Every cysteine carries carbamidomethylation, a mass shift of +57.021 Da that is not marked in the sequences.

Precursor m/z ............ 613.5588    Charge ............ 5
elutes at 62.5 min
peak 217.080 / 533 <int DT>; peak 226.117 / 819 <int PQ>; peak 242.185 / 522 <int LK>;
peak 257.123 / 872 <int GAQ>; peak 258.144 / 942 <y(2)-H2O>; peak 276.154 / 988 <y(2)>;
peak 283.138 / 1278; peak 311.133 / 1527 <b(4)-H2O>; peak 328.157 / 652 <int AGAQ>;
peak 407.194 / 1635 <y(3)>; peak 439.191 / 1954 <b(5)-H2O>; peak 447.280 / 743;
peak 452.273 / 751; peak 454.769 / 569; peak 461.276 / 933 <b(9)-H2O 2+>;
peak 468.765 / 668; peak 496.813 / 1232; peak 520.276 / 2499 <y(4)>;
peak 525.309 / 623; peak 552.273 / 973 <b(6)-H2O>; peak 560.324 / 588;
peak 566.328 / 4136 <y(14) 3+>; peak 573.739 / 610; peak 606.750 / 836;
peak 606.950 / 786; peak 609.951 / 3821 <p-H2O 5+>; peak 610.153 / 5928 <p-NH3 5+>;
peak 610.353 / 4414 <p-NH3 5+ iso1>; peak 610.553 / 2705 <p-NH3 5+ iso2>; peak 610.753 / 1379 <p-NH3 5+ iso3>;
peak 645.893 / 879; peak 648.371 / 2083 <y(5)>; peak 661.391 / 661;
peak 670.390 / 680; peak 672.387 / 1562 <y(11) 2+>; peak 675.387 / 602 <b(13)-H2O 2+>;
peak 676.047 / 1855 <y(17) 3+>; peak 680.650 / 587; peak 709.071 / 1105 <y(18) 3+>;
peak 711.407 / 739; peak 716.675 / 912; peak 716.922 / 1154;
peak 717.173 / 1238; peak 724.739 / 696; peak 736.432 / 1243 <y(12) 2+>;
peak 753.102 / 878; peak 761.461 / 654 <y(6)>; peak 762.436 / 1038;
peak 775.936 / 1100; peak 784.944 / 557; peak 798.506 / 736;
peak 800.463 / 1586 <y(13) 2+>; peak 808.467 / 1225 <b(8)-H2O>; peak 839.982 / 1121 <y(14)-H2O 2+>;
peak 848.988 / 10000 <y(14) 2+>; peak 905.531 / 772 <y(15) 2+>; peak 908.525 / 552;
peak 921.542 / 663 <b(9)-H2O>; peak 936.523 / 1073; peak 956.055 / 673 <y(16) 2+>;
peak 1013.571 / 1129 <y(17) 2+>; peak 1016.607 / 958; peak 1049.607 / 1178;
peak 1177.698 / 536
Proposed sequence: EAGAQLKKLVDTLPQKPRESIIKLMEK, high, 99%
PTMs: none | Chemical formula: C136H239N37O40S | Calculated mass: 3062.7526 Da | Precursor error: +1.6 ppm | Intensity explained: 72% | Cleavages seen: 13 of 26 | Organism: Homo sapiens | Observed mass: 3062.758 Da | Order not fixed by the main ion series: E1-L9, P17-I21, E26-K27

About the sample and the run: The sample material stems from Homo sapiens. Sample conditions: material: urine; method: MStern blot, Q Exactive, 75 min gradient, DDA. Protease used: trypsin. Dissociation method: HCD.